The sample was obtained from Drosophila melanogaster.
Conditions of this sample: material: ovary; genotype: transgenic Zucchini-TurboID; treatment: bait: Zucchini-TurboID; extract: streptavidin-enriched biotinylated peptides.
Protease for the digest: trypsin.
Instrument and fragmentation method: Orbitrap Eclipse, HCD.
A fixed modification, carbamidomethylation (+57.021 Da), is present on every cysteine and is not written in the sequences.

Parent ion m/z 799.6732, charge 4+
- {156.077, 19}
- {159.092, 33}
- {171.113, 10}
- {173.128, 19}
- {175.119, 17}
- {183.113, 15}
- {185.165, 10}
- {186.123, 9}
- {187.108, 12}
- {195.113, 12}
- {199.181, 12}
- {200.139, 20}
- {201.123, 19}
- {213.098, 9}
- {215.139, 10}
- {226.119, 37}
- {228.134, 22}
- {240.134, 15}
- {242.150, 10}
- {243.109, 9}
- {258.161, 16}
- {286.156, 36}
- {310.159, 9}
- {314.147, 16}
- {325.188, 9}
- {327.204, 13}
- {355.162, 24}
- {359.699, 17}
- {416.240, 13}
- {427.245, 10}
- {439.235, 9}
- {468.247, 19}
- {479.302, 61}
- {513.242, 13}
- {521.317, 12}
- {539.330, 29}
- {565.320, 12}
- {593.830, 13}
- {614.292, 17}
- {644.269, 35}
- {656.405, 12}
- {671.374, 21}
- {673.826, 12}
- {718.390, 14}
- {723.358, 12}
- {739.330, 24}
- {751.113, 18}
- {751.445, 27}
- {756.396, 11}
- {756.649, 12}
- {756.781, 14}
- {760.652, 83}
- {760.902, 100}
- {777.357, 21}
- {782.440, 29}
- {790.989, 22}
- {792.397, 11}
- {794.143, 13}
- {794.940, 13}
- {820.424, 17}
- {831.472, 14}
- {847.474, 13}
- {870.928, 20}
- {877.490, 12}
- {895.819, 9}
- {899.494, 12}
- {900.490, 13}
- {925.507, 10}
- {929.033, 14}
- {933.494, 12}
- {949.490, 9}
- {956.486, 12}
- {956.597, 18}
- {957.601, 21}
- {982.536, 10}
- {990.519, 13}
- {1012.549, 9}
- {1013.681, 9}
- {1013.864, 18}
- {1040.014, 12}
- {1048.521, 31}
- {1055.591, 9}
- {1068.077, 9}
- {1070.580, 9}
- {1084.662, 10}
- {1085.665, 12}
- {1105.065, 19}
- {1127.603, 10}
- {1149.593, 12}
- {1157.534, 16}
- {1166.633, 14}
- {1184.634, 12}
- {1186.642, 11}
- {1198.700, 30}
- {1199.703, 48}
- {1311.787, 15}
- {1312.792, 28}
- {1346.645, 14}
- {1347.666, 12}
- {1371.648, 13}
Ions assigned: 156.077 is y1, 213.098 is y2, 314.147 is y3, 513.242 is y5, 614.292 is y6, 673.826 is y14^2, 723.358 is y15^2, 760.652 is y30^4, 760.902 is y30^4 13C, 777.357 is y7, 820.424 is y25^3, 870.928 is y18^2, 895.819 is y27^3, 925.507 is b18^2, 1013.864 is y30^3, 1040.014 is y22-17^2, 1048.521 is y22^2, 1105.065 is y23^2, 1346.645 is y14
First choice: GVPQEIIHLIGQGISAHVAGAAGNKYTAQTGH [strong, 90%]
Calculated mass: 3194.6585 Da | Mass error: +1.6 ppm | Share of listed intensity explained: 25% | Cleavages seen: 14 of 31 | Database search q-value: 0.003 | Termini: one end was not made by the enzyme | Stretches of unproven order: G1-V2, P3-E5, H8-L9, G11-I14, S15-H17, A19-K25, A28-Q29